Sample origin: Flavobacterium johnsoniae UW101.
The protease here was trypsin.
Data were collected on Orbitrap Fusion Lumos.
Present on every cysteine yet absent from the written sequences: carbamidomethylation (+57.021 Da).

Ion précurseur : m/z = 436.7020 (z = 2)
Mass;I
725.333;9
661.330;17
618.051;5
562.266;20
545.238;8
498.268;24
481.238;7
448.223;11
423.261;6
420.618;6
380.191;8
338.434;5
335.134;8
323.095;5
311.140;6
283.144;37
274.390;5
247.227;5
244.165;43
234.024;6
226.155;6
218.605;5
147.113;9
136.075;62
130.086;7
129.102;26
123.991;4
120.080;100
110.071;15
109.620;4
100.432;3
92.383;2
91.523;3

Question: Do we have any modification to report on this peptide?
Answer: The answer is yes: oxidation on M5.

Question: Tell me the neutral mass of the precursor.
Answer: Neutral mass: 871.389 Da; formula: (m/z − 1.00728) × 2.

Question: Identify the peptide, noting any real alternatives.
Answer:
1. FYNGM(ox)PK (near certain, 99%)

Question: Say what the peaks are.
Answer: {"120.080": "immonium F", "129.102": "y1-H2O", "130.086": "y1-NH3", "136.075": "immonium Y", "147.113": "y1", "226.155": "y2-H2O", "244.165": "y2", "283.144": "a2", "311.140": "b2", "335.134": "int(YNG)", "448.223": "y4", "498.268": "y5-CH4SO", "545.238": "y5-NH3", "562.266": "y5", "661.330": "y6-CH4SO", "725.333": "y6"}

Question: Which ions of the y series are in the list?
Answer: y1, y2, y4, y5 and y6.

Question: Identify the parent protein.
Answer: Uncharacterized protein (Fjoh_2059, A5FI83), residues 1168 to 1174.